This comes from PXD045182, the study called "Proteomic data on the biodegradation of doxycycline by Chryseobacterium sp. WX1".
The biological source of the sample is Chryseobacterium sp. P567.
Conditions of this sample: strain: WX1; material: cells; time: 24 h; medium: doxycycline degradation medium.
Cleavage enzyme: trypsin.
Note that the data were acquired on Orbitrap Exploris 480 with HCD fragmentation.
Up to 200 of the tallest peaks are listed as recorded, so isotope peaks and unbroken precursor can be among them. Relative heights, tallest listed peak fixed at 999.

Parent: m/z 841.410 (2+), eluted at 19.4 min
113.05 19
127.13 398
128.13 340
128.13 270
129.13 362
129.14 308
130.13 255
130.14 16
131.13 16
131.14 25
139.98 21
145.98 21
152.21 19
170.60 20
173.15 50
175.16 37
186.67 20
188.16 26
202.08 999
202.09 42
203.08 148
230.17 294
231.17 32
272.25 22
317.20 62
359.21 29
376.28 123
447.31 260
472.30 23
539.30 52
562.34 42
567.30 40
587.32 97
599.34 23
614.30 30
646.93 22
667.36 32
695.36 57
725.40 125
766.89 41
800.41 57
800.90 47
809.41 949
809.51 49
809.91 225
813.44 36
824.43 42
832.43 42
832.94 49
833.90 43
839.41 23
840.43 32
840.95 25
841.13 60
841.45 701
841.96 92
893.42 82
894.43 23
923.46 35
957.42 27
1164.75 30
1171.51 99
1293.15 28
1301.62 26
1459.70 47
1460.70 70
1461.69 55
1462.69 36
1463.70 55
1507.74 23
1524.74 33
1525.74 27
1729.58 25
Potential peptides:
1. [TMT6plex]-SSYQM[Oxidation]DYDAK[TMT6plex], almost certain
PTMs: a TMT 6/10/11-plex tag on the N-terminus, oxidation on M5 and a TMT 6/10/11-plex tag on K10
Elemental formula: C67[13C]8H114N14[15N]2O25S
Calculated monoisotopic mass: 1680.8071 Da
Order not fixed by the main ion series: S2-Y3, M5-D6
Peak annotations:
| m/z | ion |
|---|---|
| 127.13 | reporter ion |
| 128.13 | reporter ion |
| 128.13 | reporter ion |
| 129.13 | reporter ion |
| 129.14 | reporter ion |
| 130.13 | reporter ion |
| 130.14 | reporter ion |
| 131.13 | reporter ion |
| 131.14 | reporter ion |
| 230.17 | intact tag |
| 231.17 | intact tag iso1 |
| 317.20 | b1 |
| 376.28 | y1 |
| 447.31 | y2 |
| 539.30 | a3 |
| 562.34 | y3 |
| 567.30 | b3 |
| 667.36 | a4 |
| 695.36 | b4 |
| 725.40 | y4 |
| 809.41 | p-64^2+ |
| 809.91 | p-64^2+ iso1 |
| 893.42 | b6-64 |
| 894.43 | b6-64 iso1 |
| 957.42 | b6 |
| 1171.51 | b8-64 |
| 1301.62 | y9-64 |